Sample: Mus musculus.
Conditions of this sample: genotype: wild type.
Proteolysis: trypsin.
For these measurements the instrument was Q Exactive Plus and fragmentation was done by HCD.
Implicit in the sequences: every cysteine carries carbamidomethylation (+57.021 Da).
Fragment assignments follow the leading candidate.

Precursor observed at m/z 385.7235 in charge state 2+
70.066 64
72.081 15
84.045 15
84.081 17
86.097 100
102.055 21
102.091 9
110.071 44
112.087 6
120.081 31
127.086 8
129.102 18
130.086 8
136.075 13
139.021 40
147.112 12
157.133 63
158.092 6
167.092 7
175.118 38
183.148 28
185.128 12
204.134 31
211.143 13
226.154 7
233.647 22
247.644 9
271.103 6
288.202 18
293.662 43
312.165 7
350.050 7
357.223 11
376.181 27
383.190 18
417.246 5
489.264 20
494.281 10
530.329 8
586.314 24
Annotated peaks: {"y1 +K": 147.112, "y2 +G": 204.134, "y5 +STP": 489.264, "y6 +P": 586.314, "y6(2+)": 293.662, "b2 +LA": 185.128, "y1-H2O": 129.102, "y1-NH3": 130.086, "a2": 157.133, "PSTP internal": 383.190, "imm P": 70.066, "imm K-NH3": 84.081, "imm L/I": 86.097}
Assignment: LAPSTPGK [90%]
Mass error: -1.2 ppm; Intensity explained: 50%; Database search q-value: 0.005; Protein match: Erythrocyte membrane protein band 4.1 like 1 (Epb41l1, E9PV14)
Probably mixed in: RLSHELELR [z=3] - y1 175.118, y2 288.202, b3 357.223, y3 417.246, b4 494.281, y4 530.329